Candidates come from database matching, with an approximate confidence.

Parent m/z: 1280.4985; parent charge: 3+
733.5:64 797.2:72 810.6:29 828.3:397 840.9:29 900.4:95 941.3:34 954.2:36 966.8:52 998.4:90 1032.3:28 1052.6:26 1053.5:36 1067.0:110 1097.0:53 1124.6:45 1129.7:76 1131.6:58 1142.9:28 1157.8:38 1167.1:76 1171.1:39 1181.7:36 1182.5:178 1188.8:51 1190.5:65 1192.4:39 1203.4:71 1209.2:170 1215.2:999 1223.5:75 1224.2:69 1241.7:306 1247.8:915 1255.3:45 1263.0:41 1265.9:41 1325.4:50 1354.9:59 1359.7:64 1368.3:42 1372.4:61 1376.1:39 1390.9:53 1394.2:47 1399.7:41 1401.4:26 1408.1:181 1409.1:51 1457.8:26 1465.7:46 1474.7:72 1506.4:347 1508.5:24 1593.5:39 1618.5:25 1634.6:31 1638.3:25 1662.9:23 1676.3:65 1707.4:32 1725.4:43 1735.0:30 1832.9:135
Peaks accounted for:
828.3: y7
998.4: y9 +AV
1465.7: y14
840.9: y16++ +SK
1067.0: y20++
1131.6: y21++ +E
1167.1: y22++ +A
1474.7: y27++
1725.4: y30++ +S[Phospho]S[Phospho]S[Phospho]
1394.2: b10
1707.4: b13 +IAE
1832.9: b32++
900.4: y17-H2O++
1372.4: b24-H3PO4++
1408.1: b25-H3PO4++
1457.8: b26-H3PO4++
1506.4: b26++ or b27-H3PO4++
1247.8: precursor-H3PO4+++
Best match: FQDS[Phospho]S[Phospho]S[Phospho]EEEDIAEEADHSKPSPGEAVPENEAIR - high
Modified residues: phosphorylation on S4, phosphorylation on S5 and phosphorylation on S6
Elemental formula: C149H230N41O72P3
Monoisotopic mass: 3838.4809 Da
Share of listed intensity explained: 44%
Backbone bonds with an ion: 11 of 32
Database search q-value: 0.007
Protein's organism: Mus musculus
Observed mass: 3838.474 Da
Order taken from the database: F1-D3, E7-D10, E14-H17, S18-K19, P20-E24, A25-V26, P27-I32

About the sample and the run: Derived from Mus musculus. Sample details: run type: fraction series; material: testis; extract: phosphopeptides, SCX-IMAC enrichment; fraction: 9. Protein cleavage by trypsin. MS2 spectra: CID, acquired on LTQ Orbitrap. MS2 resolution: low (0.5 m/z tolerance).